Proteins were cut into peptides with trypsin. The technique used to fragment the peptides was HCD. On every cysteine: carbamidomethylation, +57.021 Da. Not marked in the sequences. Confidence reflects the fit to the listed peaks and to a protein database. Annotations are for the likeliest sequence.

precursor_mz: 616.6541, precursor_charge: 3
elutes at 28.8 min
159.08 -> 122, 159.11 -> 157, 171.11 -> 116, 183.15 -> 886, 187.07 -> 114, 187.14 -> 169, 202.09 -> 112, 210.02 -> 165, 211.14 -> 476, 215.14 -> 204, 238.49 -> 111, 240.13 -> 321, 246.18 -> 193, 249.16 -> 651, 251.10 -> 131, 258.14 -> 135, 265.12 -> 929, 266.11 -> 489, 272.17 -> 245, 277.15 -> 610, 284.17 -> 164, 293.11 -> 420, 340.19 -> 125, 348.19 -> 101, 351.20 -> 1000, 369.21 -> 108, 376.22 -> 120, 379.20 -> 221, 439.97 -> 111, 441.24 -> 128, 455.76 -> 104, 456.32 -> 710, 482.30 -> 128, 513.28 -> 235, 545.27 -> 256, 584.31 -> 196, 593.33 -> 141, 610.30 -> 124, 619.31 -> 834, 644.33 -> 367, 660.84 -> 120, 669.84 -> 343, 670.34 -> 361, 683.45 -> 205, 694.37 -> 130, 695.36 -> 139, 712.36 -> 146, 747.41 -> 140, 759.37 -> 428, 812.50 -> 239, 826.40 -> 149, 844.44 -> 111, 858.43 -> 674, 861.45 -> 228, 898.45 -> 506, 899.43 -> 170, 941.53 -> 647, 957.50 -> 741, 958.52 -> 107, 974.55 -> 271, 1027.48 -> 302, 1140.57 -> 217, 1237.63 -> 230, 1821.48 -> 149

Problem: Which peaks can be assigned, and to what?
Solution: 284.17 = y2 +HK, 513.28 = y5 +GTA, 584.31 = y6 +A, 712.36 = y7 +Q, 898.45 = y9 +GE, 1027.48 = y10 +E, 1140.57 = y11 +L, 1237.63 = y12 +P, 619.31 = y12²⁺, 669.84 = y13²⁺ +T, 187.07 = b2 +EG, 694.37 = y7-H2O, 695.36 = y7-NH3, 610.30 = y12-H2O²⁺, 660.84 = y13-H2O²⁺, 266.11 = b3-H2O, 379.20 = b4-H2O, 593.33 = b6-H2O, 159.08 = a2, 441.24 = int. TPLE, 670.34 = y13²⁺ 13C

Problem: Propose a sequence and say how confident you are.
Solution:
1. EGPIITPLEGEQAGTAHK	99%

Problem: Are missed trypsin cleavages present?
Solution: The peptide contains none.

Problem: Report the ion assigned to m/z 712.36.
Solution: m/z 712.36 represents y7, namely the last 7 residues (QAGTAHK), charge 1+.

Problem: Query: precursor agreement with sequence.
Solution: Calculation gives m/z 616.6548, hence an error of -1.1 ppm.

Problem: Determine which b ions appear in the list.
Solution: b2.